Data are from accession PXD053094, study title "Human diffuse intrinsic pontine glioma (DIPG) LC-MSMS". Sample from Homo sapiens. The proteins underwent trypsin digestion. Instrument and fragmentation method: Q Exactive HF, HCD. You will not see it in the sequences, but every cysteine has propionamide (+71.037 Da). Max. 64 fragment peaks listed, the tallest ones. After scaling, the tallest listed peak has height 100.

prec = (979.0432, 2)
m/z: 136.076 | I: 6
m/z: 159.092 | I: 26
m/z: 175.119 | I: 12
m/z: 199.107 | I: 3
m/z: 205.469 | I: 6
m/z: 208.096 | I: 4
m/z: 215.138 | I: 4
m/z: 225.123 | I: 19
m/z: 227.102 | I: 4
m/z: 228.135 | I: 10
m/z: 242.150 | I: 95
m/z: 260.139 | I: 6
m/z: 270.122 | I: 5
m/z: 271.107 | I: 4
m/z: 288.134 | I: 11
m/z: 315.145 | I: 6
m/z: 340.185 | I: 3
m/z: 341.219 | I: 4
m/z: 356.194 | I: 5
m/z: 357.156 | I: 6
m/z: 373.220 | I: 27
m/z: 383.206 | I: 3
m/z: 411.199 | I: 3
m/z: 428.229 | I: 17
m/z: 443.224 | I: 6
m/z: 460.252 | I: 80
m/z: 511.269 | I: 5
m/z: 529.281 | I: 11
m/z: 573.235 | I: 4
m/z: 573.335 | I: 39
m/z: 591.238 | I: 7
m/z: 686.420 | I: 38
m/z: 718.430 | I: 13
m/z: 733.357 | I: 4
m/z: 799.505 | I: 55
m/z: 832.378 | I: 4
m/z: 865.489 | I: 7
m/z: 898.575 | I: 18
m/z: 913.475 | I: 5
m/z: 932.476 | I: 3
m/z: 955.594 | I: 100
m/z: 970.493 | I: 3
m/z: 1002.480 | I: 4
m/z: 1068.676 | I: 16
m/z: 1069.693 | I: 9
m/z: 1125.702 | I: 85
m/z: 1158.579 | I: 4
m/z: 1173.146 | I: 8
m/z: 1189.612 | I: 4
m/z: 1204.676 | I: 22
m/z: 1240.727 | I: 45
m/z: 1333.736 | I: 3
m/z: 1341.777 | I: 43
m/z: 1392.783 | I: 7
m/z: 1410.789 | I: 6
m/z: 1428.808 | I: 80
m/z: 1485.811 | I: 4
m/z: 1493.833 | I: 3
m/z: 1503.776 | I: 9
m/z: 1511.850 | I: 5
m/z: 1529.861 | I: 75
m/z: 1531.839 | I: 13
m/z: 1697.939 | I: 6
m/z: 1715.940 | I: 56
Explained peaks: {"159.09": "immonium W", "175.12": "y1", "199.11": "int. PT", "225.12": "b2-NH3", "228.14": "int. GLG", "242.15": "b2", "260.14": "int. WT-CO", "270.12": "int. WT-H2O", "288.13": "int. WT", "315.15": "int. QW", "356.19": "y3-NH3", "373.22": "y3", "411.20": "b3-NH3", "428.23": "b3", "443.22": "y4-NH3", "460.25": "y4", "511.27": "b4-H2O", "529.28": "b4", "573.34": "y5", "686.42": "y6", "799.51": "y7", "832.38": "b7", "898.58": "y8", "955.59": "y9", "1068.68": "y10", "1125.70": "y11", "1158.58": "b11", "1240.73": "y12", "1341.78": "y13", "1410.79": "y14-H2O", "1428.81": "y14", "1511.85": "y15-H2O", "1529.86": "y15", "1715.94": "y16"}
Peptide: LQWTSTDGLGVLIISPTR (prob. 0.99)
PTMs: none | Molecular formula: C88H145N23O27 | Calculated monoisotopic mass: 1956.0680 Da | Mass error: +2.0 ppm | Intensity explained: 85% | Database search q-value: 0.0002 | Protein: Probable ATP-dependent RNA helicase DDX10 (DDX10, Q13206) | Residues: 134-151 | Protein's organism: Homo sapiens | Residues the ladder does not order: L1-Q2, P16-T17